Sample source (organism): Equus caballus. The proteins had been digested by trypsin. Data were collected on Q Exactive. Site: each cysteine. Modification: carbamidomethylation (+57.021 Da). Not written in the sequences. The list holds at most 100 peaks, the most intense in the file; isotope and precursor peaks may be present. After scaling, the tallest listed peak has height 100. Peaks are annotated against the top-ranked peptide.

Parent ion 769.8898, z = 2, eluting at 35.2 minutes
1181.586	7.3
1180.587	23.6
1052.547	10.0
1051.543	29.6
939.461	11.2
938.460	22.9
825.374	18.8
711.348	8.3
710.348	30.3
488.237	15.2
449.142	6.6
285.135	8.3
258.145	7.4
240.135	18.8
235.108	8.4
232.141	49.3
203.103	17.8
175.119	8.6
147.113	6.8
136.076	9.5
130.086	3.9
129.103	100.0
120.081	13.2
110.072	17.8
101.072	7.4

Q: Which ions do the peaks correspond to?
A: y1 = 175.119, y2 = 232.141, y6 = 710.348, y7 = 825.374, y8 = 938.460, y9 = 1051.543, y10 = 1180.587, b4 = 488.237, a2 = 203.103, internal EK-H2O = 240.135, internal EK = 258.145, immonium Y = 136.076, y6 13C = 711.348, y8 13C = 939.461, y9 13C = 1052.547, y10 13C = 1181.586

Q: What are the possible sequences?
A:
#1 TEKELLDSYIDGR (confident, 99%)

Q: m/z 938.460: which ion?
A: m/z 938.460 corresponds to y8, i.e. the last 8 residues (LDSYIDGR), charge 1+.

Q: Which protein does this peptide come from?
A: Prothrombin (F2, F7BFJ1), residues 351 to 363.

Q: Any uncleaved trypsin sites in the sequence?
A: 1, namely after K3.